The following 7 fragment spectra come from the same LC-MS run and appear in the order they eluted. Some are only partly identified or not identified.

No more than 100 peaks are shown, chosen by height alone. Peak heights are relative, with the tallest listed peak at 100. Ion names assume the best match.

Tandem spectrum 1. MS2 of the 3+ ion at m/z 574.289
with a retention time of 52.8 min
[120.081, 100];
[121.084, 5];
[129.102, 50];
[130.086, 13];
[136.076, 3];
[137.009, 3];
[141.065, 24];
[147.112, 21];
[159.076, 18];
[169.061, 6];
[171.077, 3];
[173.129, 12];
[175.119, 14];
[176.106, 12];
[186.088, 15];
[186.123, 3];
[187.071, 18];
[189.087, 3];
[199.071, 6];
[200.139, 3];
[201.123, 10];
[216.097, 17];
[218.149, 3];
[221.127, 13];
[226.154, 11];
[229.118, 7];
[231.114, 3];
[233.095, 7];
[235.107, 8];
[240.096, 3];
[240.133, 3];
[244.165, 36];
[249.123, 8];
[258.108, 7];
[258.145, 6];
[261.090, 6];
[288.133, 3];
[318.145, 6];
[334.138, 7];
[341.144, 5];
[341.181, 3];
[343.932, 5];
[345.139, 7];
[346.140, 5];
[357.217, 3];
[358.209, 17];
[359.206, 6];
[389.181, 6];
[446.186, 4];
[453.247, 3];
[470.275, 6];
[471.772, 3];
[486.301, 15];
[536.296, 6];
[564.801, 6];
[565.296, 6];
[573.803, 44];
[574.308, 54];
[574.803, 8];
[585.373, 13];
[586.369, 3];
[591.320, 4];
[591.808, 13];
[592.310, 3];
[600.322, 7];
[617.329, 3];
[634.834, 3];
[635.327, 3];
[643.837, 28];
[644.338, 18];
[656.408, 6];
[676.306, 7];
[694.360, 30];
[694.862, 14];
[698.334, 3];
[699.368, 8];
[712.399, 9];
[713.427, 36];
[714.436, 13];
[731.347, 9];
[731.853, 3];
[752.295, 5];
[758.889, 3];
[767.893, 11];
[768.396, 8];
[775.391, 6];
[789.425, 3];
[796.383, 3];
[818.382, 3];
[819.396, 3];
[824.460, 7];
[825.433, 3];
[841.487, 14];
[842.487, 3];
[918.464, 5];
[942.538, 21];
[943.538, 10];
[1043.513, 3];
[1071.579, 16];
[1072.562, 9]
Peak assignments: imm F at 120.081; imm F 13C at 121.084; y1-H2O at 129.102; y1-NH3 at 130.086; y1 at 147.112; a2 at 159.076; b2-H2O at 169.061; internal TS-H2O at 171.077; internal QG at 186.088; b2 at 187.071; internal TS at 189.087; internal SQ at 216.097; internal FT-CO at 221.127; y2-H2O at 226.154; internal FT-H2O at 231.114; internal QE-H2O at 240.096; y2 at 244.165; internal FT at 249.123; internal QE at 258.108; b3 at 334.138; y3-NH3 at 341.181; internal SQE at 345.139; y7++ at 357.217; y3 at 358.209; internal TSQE at 446.186; y9++ at 471.772; y4 at 486.301; y10++ at 536.296; y5 at 585.373; y11-H2O++ at 591.320; y11-NH3++ at 591.808; y11-NH3++ 13C at 592.310; y11++ at 600.322; y12-H2O++ at 634.834; y12-NH3++ at 635.327; y12++ at 643.837; y12++ 13C at 644.338; y6 at 656.408; y13++ at 694.360; y13++ 13C at 694.862; y7 at 713.427; y7 13C at 714.436; y14-H2O++ at 758.889; y14++ at 767.893; y14++ 13C at 768.396; y8-NH3 at 824.460; y8 at 841.487; y8 13C at 842.487; y9 at 942.538; y9 13C at 943.538; y10 at 1071.579
Sequence: AN(+0.98)FTSQETQGAVKNPK
Estimated probability: 95%
Runners-up: none
Modifications: deamidation on N2 | Monoisotopic mass: 1719.8428 Da | Measured neutral mass: 1719.845 Da

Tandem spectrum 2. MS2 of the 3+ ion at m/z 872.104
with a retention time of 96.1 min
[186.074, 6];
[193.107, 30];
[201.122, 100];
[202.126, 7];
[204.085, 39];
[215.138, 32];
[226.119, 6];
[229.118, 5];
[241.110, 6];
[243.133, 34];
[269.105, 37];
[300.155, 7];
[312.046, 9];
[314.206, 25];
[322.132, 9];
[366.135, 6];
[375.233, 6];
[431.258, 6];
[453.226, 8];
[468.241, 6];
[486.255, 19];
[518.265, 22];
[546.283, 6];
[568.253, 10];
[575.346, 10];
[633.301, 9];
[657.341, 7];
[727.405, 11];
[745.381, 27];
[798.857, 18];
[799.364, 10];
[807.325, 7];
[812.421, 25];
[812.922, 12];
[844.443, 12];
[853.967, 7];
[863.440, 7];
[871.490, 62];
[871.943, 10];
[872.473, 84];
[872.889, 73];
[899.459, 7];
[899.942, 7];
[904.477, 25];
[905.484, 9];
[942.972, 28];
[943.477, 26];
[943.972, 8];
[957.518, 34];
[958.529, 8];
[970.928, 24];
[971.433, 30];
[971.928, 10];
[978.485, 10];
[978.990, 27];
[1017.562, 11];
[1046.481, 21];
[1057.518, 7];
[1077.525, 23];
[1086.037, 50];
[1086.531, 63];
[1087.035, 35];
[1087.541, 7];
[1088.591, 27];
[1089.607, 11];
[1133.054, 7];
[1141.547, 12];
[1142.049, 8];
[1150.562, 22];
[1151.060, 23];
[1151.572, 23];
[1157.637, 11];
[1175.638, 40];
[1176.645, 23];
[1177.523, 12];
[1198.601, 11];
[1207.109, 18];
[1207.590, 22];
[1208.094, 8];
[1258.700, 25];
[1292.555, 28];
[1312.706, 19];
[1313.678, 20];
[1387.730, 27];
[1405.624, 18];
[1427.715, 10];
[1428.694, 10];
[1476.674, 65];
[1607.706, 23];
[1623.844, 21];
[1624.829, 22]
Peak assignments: b2 at 201.122; b2 13C at 202.126; internal LT at 215.138; internal LE at 243.133; internal LEG at 300.155; b3 at 314.206; y3 at 375.233; y5 at 575.346; y15++ at 812.421; y15++ 13C at 812.922; y17++ at 899.459; y8 at 904.477; y8 13C at 905.484; y18++ at 942.972; y18++ 13C at 943.477; y18++ 13C2 at 943.972; y19++ at 978.485; y19++ 13C at 978.990; y9 at 1017.562; y21++ at 1057.518; y22-NH3++ at 1077.525; y22++ at 1086.037; y22++ 13C at 1086.531; y22++ 13C2 at 1087.035; y22++ 13C3 at 1087.541; y10 at 1088.591; y23-H2O++ at 1141.547; y23-H2O++ 13C at 1142.049; y23++ at 1150.562; y23++ 13C at 1151.060; y11-H2O at 1157.637; y11 at 1175.638; y11 13C at 1176.645; y24-NH3++ at 1198.601; y24++ at 1207.109; y12 at 1312.706; y13 at 1427.715; y15 at 1623.844
Sequence: TVLEGGTASSSPVDHSALSNQSLTVR via the M+1 peak
Estimated probability: 99%
Runners-up: none
Modifications: none | Monoisotopic mass: 2612.3042 Da | Measured neutral mass: 2613.290 Da (M+1 peak)

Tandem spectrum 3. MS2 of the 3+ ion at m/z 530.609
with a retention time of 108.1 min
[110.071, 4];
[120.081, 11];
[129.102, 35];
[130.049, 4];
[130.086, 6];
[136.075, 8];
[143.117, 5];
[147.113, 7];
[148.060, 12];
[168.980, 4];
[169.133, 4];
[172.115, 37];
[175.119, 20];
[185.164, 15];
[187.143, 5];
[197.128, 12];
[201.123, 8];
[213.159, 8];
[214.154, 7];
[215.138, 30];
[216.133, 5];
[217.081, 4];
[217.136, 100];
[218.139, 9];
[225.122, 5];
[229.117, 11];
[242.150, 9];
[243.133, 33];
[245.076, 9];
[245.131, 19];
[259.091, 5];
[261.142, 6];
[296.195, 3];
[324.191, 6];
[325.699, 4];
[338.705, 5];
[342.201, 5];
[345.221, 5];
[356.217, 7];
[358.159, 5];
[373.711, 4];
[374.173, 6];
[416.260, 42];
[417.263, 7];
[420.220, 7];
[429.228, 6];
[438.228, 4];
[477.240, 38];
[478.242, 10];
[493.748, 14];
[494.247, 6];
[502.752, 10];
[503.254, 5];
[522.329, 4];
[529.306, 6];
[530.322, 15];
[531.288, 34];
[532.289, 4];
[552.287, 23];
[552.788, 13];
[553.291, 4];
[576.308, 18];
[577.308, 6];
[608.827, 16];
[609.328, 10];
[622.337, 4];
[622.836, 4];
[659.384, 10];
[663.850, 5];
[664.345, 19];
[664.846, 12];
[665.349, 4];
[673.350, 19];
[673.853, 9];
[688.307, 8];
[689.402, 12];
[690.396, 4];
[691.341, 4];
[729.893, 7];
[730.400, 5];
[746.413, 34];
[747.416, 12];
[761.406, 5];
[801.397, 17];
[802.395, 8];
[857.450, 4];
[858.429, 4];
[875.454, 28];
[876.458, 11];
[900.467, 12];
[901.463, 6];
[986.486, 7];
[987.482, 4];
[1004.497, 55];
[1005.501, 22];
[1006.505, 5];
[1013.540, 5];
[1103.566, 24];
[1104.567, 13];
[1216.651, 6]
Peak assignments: y1 at 175.119; internal LV-CO at 185.164; internal VE-CO at 201.123; internal LV at 213.159; internal LQ(+0.98)-CO at 215.138; internal SK at 216.133; internal ES at 217.081; a2 at 217.136; a2 13C at 218.139; internal VE at 229.117; internal AGI at 242.150; internal LQ(+0.98) at 243.133; b2 at 245.131; internal EE at 259.091; internal Q(+0.98)LV at 342.201; y3 at 345.221; internal LQ(+0.98)L at 356.217; internal VEE at 358.159; y7++ at 373.711; b3 at 374.173; y4 at 416.260; y4 13C at 417.263; y8-H2O++ at 429.228; y8++ at 438.228; y9-H2O++ at 493.748; y9-H2O++ 13C at 494.247; y9++ at 502.752; y9++ 13C at 503.254; y10++ at 552.287; y10++ 13C at 552.788; y10++ 13C2 at 553.291; y11++ at 608.827; y11++ 13C at 609.328; y6 at 659.384; y12-H2O++ at 664.345; y12-H2O++ 13C at 664.846; y12-H2O++ 13C2 at 665.349; y12++ at 673.350; y12++ 13C at 673.853; y13++ at 729.893; y13++ 13C at 730.400; y7 at 746.413; y7 13C at 747.416; y8-H2O at 857.450; y8-NH3 at 858.429; y8 at 875.454; y8 13C at 876.458; y9-H2O at 986.486; y9-H2O 13C at 987.482; y9 at 1004.497; y9 13C at 1005.501; y9 13C2 at 1006.505; y10 at 1103.566; y10 13C at 1104.567; y11 at 1216.651
Sequence: MLQ(+0.98)LVEESKDAGIR
Estimated probability: 99%
Runners-up: none
Modifications: deamidation on Q3 | Monoisotopic mass: 1588.8131 Da | Measured neutral mass: 1588.805 Da

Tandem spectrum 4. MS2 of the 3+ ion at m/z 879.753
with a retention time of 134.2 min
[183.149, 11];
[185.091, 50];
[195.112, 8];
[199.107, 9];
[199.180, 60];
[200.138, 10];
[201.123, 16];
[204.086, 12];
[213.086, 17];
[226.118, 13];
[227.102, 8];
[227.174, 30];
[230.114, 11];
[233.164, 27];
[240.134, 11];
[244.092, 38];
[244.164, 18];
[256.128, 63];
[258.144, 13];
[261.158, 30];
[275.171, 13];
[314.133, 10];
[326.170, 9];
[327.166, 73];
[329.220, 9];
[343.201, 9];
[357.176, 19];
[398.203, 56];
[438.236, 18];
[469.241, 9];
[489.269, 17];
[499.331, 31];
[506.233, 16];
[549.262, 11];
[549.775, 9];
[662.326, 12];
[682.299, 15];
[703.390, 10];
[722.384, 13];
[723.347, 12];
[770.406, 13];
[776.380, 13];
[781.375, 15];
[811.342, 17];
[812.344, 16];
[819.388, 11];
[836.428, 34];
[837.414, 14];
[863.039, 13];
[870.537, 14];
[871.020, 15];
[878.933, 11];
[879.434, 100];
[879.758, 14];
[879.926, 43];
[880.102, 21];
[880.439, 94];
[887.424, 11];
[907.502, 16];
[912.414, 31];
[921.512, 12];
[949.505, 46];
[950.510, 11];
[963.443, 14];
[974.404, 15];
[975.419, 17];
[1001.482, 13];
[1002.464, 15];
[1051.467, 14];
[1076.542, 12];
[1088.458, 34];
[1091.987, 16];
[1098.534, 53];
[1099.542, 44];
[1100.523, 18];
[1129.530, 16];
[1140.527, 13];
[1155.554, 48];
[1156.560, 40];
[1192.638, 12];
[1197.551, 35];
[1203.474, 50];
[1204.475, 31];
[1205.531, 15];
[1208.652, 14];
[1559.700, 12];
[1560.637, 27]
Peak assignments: a2 at 199.180; b2 at 227.174; y2-NH3 at 258.144; y2 at 275.171; internal ENI at 357.176; y3 at 438.236; y5 at 682.299; b6 at 722.384; y6 at 811.342; y6 13C at 812.344; b7-NH3 at 819.388; b7 at 836.428; a8 at 921.512; b8 at 949.505; b8 13C at 950.510; y7 at 974.404; y8 at 1088.458; b18-NH3++ at 1091.987; b18++ at 1100.523; b10 at 1192.638; y9 at 1203.474; y9 13C at 1204.475; y12 at 1560.637
Sequence: LLTQHENIKN(+0.98)EIDNYEEDYQK
Estimated probability: 80%
Runners-up: LLTQHENIKNEIDNYEEDYQK via the M+1 peak (confidence 15%)
Measured neutral mass: 2636.237 Da

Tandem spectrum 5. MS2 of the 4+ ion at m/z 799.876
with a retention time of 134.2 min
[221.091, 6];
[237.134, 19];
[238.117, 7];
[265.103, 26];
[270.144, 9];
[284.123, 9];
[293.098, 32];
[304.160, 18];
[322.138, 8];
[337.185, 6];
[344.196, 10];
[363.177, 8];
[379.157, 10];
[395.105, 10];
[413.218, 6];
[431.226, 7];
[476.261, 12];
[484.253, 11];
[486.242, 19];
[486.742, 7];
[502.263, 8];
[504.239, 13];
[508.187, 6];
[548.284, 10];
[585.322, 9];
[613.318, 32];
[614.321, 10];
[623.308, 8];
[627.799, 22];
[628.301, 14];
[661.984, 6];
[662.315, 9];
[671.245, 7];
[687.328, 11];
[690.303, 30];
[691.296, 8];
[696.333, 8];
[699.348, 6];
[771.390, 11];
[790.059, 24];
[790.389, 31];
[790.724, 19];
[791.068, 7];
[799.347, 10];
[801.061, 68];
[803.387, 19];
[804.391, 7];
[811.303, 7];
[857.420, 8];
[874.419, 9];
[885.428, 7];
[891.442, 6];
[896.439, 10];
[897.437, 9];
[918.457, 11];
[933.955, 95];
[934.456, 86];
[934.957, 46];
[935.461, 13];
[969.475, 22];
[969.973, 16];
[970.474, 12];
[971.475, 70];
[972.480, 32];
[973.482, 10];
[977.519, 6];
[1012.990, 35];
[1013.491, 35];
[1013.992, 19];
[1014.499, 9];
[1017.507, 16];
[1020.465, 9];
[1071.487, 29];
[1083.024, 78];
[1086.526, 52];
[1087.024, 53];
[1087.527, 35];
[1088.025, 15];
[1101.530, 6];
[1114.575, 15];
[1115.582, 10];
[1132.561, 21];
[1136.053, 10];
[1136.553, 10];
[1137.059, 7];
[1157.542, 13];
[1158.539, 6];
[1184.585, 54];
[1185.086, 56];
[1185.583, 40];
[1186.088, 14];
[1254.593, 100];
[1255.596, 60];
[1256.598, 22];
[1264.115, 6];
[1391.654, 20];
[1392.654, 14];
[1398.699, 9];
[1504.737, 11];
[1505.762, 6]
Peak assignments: none made
Sequence: not identified
Measured neutral mass: 3195.475 Da

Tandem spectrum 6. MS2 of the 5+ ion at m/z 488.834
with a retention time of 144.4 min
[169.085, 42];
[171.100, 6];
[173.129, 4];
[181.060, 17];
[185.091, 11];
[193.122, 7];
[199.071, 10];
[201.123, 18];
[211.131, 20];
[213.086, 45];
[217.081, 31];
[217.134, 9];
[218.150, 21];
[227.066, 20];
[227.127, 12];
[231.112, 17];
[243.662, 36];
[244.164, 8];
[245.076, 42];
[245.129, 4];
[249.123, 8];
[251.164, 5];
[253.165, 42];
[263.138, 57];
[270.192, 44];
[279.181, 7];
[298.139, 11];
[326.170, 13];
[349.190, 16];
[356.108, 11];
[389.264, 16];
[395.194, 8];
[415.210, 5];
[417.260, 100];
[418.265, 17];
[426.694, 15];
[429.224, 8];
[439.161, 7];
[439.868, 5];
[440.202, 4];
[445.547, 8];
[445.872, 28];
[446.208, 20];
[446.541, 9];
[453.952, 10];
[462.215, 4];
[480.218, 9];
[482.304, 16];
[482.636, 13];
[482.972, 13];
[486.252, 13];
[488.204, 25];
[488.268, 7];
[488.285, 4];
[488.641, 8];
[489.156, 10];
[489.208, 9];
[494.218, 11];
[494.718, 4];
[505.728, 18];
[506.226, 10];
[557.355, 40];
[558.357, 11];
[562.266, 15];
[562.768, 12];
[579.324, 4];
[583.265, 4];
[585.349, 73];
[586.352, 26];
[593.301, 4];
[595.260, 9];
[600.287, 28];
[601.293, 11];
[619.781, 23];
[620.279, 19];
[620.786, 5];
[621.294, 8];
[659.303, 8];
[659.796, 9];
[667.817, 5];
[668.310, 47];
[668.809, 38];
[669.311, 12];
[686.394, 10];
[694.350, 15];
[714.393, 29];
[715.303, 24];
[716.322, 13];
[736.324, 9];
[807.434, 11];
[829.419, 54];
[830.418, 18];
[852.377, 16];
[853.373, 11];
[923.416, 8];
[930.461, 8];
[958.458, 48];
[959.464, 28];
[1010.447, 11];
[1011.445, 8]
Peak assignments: internal PD-CO at 185.091; y2-NH3 at 201.123; internal PD at 213.086; internal ED-CO at 217.081; internal FP-CO at 217.134; y2 at 218.150; internal ED-H2O at 227.066; internal ED at 245.076; internal FP at 245.129; b2-NH3 at 253.165; b2 at 270.192; internal PAE at 298.139; internal PDL at 326.170; y3 at 349.190; a3 at 389.264; b7++ at 415.210; b3 at 417.260; b3 13C at 418.265; y7++ at 426.694; y12+++ at 445.872; y12+++ 13C at 446.208; y12+++ 13C2 at 446.541; y8++ at 462.215; y4 at 486.252; y9++ at 505.728; y9++ 13C at 506.226; a5 at 557.355; a5 13C at 558.357; y10++ at 562.266; y10++ 13C at 562.768; y5-NH3 at 583.265; b5 at 585.349; b5 13C at 586.352; y5 at 600.287; y5 13C at 601.293; y11++ at 619.781; y11++ 13C at 620.279; y11++ 13C2 at 620.786; internal PDLSAH at 621.294; b11++ at 659.303; y12-NH3++ at 659.796; y12++ at 668.310; y12++ 13C at 668.809; y12++ 13C2 at 669.311; a6 at 686.394; b6 at 714.393; b7 at 829.419; b7 13C at 830.418; y7 at 852.377; y7 13C at 853.373; y8 at 923.416; a8 at 930.461; b8 at 958.458; b8 13C at 959.464; y9 at 1010.447; y9 13C at 1011.445
Sequence: LRFPAEDEFPDLSAHN(+0.98)NHMAK
Estimated probability: 90%
Runners-up: LRFPAEDEFPDLSAHNN(+0.98)HMAK (confidence 5%)
Modifications: deamidation on N16 | Monoisotopic mass: 2439.1277 Da | Taxon: Macaca mulatta | Measured neutral mass: 2439.134 Da

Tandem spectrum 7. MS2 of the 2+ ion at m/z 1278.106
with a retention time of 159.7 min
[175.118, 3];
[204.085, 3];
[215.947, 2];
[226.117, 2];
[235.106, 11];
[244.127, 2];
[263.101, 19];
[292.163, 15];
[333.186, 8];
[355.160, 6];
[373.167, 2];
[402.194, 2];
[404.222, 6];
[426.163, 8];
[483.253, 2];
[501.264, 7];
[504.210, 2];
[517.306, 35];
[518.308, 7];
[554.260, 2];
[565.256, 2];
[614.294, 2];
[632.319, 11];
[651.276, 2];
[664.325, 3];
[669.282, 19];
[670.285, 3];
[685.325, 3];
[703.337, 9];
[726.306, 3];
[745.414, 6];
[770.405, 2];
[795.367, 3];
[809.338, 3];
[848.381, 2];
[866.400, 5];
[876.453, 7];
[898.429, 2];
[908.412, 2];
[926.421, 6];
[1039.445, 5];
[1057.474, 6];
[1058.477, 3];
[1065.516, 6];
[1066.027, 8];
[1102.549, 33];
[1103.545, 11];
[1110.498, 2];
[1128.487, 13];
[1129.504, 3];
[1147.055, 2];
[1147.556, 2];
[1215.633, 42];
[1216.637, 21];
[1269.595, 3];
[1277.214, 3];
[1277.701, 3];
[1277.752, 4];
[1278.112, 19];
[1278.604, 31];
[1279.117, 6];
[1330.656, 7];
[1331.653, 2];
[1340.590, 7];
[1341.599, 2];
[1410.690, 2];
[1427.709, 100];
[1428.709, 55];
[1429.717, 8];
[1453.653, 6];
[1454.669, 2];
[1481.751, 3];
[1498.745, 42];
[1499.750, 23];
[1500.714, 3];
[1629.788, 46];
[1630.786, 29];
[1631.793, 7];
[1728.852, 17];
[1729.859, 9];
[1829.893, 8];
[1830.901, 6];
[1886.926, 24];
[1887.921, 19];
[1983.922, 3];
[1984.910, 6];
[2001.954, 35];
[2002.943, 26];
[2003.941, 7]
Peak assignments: y1 at 175.118; a2 at 235.106; internal KN(+0.98) at 244.127; b2 at 263.101; internal YK at 292.163; y3 at 333.186; internal N(+0.98)GTV at 373.167; internal KN(+0.98)GT at 402.194; y4 at 404.222; b3 at 426.163; y5 at 517.306; y5 13C at 518.308; b4 at 554.260; b5-H2O at 651.276; b5 at 669.282; b5 13C at 670.285; b6 at 726.306; y7 at 745.414; b7-H2O at 809.338; y8 at 876.453; a8 at 898.429; b8-H2O at 908.412; b8 at 926.421; b9-H2O at 1039.445; y20++ at 1065.516; y20++ 13C at 1066.027; y10 at 1102.549; y10 13C at 1103.545; b10 at 1128.487; y21++ at 1147.055; y21++ 13C at 1147.556; y11 at 1215.633; y11 13C at 1216.637; parent-NH3++ at 1269.595; y12 at 1330.656; y12 13C at 1331.653; y13-NH3 at 1410.690; y13 at 1427.709; y13 13C at 1428.709; y13 13C2 at 1429.717; b13 at 1453.653; b13 13C at 1454.669; y14 at 1498.745; y14 13C at 1499.750; y15 at 1629.788; y15 13C at 1630.786; y15 13C2 at 1631.793; y16 at 1728.852; y16 13C at 1729.859; y17 at 1829.893; y17 13C at 1830.901; y18 at 1886.926; y18 13C at 1887.921; y19-H2O at 1983.922; y19-NH3 at 1984.910; y19 at 2001.954; y19 13C at 2002.943; y19 13C2 at 2003.941
Sequence: DFYKN(+0.98)GTVMAPDLPEMLDLAGTR
Estimated probability: 99%
Runners-up: none
Modifications: deamidation on N5 | Monoisotopic mass: 2554.2084 Da | Measured neutral mass: 2554.197 Da

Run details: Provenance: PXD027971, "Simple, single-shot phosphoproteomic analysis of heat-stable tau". Species listed for the study: Macaca mulatta and Rattus norvegicus. The sample: material: dorsolateral prefrontal cortex; time: 28.6 years of age; age group: aged; extract: heat-stable fraction, total lysate (unenriched). The digest was prepared with trypsin. Which instrument? Q Exactive.